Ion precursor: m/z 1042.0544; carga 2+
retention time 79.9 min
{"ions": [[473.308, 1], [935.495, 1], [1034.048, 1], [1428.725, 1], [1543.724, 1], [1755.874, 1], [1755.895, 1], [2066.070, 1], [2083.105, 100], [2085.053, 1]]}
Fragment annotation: [(473.308, "y5"), (1428.725, "y14"), (1543.724, "y15"), (1755.895, "y17"), (2083.105, "parent")]
Assignment: TIILVDAMGQHSGTWGGVLK, 60%

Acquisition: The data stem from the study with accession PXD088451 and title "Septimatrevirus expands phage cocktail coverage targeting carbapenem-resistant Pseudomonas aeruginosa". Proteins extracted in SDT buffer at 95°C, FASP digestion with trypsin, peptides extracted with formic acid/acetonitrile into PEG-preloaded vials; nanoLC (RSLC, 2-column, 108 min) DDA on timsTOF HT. Digestion of the proteins employed trypsin. Source instrument: timsTOF HT.